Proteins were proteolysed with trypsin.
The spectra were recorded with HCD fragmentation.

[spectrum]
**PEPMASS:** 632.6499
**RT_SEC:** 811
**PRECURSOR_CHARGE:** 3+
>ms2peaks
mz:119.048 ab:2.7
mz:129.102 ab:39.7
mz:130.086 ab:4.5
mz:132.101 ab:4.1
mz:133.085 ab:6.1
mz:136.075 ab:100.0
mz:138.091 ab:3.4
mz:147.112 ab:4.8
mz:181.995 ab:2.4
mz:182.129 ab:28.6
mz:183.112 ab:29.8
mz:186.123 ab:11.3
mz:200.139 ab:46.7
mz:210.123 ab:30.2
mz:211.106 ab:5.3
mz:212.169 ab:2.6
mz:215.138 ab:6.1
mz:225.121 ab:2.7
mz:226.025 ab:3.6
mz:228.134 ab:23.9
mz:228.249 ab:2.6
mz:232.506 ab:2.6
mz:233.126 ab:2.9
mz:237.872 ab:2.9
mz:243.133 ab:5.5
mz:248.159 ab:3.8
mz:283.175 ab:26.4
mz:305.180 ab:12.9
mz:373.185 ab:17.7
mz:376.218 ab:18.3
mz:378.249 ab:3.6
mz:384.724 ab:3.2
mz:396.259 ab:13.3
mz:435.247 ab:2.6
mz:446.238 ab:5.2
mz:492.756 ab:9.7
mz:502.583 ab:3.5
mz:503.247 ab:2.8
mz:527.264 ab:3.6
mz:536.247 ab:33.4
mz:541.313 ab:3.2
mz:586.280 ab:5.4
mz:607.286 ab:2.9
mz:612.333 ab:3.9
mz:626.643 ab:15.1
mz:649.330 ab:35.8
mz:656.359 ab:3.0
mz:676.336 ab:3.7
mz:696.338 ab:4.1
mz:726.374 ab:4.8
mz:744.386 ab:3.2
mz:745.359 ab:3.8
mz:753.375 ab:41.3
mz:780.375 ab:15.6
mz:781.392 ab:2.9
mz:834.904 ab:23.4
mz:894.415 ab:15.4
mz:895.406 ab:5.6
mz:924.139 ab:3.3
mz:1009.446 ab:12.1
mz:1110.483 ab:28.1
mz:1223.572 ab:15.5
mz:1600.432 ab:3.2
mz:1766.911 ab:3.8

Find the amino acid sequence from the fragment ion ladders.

The precursor is at m/z 632.6499, its charge is 3+, and its neutral mass is 1894.928 Da.

In the y series, reading runs from the C-terminus and begins at water plus a proton (19.018):
y1 147.112: +128.094 = K
y2 248.159: +101.047 = T
y3 305.180: +57.021 = G
y4 376.218: +71.038 = A
y5 536.247: +160.029 = C(+57.02)
y6 649.330: +113.083 = L/I
y7 780.375: +131.045 = M
y8 894.415: +114.040 = N
y9 1009.446: +115.031 = D
y10 1110.483: +101.037 = T
y11 1223.572: +113.089 = L/I
Taking the last y ion from MH+ leaves 672.36 = a stretch of undetermined residues

Reading, N- to C-terminus: [672.36 Da]LTDNMLC[Carbamidomethyl]AGTK (unresolved stretches are given as masses). L is written for L/I.

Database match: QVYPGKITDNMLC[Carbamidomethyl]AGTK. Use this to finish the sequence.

QVYPGK accounts for the 672.36 gap (calc. 672.360).
The whole peptide comes to 1894.928 Da, against 1894.928 measured.

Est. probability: 0.99
Annotated peaks:
* 129.102 = y1-18
* 130.086 = y1-17
* 136.075 = immonium Y
* 147.112 = y1
* 186.123 = int. GK
* 200.139 = a2
* 210.123 = b2-18
* 211.106 = b2-17
* 215.138 = int. IT
* 228.134 = b2
* 248.159 = y2
* 283.175 = int. PGK
* 305.180 = y3
* 373.185 = b3-18
* 376.218 = y4
* 384.724 = b7-18(2+)
* 396.259 = int. PGKI
* 435.247 = b8-18(2+)
* 446.238 = int. YPGK
* 492.756 = b9-18(2+)
* 502.583 = y14(3+)
* 527.264 = b5-18
* 536.247 = y5
* 612.333 = int. PGKITD
* 626.643 = prec-18(3+)
* 649.330 = y6
* 676.336 = y12(2+)
* 696.338 = y13-17(2+)
* 753.375 = y14(2+)
* 780.375 = y7
* 834.904 = y15(2+)
* 894.415 = y8
* 1009.446 = y9
* 1110.483 = y10
* 1223.572 = y11